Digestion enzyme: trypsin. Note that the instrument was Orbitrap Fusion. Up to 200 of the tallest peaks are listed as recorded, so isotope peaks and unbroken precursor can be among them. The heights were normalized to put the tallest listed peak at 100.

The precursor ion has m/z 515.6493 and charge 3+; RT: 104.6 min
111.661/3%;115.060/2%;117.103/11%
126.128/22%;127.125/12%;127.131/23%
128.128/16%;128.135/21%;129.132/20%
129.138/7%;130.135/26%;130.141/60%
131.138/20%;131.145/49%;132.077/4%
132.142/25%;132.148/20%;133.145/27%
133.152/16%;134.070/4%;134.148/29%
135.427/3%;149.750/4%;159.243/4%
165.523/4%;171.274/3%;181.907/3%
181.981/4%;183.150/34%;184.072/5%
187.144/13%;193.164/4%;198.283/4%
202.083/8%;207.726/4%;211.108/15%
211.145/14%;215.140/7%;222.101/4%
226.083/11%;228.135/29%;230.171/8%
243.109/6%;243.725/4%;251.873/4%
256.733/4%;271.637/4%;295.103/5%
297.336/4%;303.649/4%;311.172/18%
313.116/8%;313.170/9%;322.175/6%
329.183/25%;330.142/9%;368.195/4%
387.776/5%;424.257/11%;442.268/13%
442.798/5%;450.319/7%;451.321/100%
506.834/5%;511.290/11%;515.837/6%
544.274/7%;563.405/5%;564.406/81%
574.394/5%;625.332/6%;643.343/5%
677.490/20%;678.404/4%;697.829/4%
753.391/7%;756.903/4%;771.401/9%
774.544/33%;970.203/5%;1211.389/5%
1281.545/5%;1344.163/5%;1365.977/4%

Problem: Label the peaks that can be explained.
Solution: 451.321 = y1 +K(tmtpro), 564.406 = y2 +L, 677.490 = y3 +L, 774.544 = y4 +P, 387.776 = y4++, 228.135 = b2 +VQ, 329.183 = b3 +T, 442.268 = b4 +L, 643.343 = b6 +SN, 771.401 = b7 +Q, 211.108 = b2-NH3, 311.172 = b3-H2O, 424.257 = b4-H2O, 511.290 = b5-H2O, 625.332 = b6-H2O, 753.391 = b7-H2O, 183.150 = PL-CO internal, 184.072 = SN-H2O internal, 187.144 = TL-CO internal, 202.083 = SN internal, 211.145 = PL internal, 215.140 = TL internal, 243.109 = NQ internal, 330.142 = SNQ internal, 126.128 = reporter, 127.125 = reporter, 127.131 = reporter, 128.128 = reporter, 128.135 = reporter, 129.132 = reporter, 129.138 = reporter, 130.135 = reporter, 130.141 = reporter, 131.138 = reporter, 131.145 = reporter, 132.142 = reporter, 132.148 = reporter, 133.145 = reporter, 133.152 = reporter, 134.148 = reporter

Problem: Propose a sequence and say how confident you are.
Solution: VQTLSNQPLLK(tmtpro) (0.99)